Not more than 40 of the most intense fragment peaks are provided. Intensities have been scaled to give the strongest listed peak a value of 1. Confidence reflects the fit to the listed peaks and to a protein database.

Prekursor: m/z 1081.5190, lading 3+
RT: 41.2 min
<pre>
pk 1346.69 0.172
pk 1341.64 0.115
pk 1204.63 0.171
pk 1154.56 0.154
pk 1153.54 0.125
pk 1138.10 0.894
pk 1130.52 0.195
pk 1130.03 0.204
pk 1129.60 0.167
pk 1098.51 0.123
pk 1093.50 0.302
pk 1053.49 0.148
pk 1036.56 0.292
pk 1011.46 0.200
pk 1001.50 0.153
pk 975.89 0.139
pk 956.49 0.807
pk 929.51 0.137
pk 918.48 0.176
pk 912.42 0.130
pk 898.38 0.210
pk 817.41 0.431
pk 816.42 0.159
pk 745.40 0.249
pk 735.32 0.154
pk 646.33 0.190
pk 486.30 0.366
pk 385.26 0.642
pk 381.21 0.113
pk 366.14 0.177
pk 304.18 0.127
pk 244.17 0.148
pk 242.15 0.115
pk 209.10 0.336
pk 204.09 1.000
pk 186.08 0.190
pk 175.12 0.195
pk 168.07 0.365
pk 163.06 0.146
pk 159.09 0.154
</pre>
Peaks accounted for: 898.38: y(8) | 1011.46: y(9) | 1130.52: y(19)(2+) | 175.12: y(1) | 735.32: y(7) | 1098.51: y(19)-CH4SO(2+) | 381.21: b(4)-NH3
Putative peptide: GVLQGNAMVLPK(cm)YNM(ox)NANEILYC(cam)TGGQGR
Posterior probability: 30%
Not ruled out: none in contention
Precursor neutral mass: 3241.535 Da

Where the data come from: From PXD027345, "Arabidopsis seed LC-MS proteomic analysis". The sample originates from Arabidopsis thaliana. Conditions of this sample: strain: Columbia-0; material: germinating seeds; genotype: wild type; extract: total protein, chloroform/methanol precipitation, tryptic digest. Peptides were produced with trypsin as the protease. Acquired on Q Exactive HF with HCD.